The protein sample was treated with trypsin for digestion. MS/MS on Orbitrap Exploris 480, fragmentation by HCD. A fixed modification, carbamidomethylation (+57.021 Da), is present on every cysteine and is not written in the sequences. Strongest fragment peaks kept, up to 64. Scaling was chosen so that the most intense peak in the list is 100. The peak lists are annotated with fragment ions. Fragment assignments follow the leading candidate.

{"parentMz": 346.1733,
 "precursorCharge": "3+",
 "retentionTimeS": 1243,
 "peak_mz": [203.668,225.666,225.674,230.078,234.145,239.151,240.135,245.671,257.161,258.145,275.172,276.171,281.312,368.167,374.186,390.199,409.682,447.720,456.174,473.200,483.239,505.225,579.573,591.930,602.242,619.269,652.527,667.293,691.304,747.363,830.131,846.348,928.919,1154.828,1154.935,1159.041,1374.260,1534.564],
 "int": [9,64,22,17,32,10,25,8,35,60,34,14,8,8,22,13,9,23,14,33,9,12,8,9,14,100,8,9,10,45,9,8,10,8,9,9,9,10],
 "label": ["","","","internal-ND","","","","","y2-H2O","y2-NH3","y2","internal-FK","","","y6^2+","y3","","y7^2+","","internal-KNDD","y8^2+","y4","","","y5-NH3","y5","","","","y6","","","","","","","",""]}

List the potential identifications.
1) AAFKNDDQK [99%]

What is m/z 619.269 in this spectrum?
What appears at m/z 619.269 is y5, namely the last 5 residues (NDDQK), charge 1+.

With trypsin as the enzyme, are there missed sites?
1 (after K4).

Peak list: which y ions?
y2, y3, y4, y5, y6, y7 and y8.

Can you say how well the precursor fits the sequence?
Referenced to the computed m/z of 346.1735, the error is -0.4 ppm.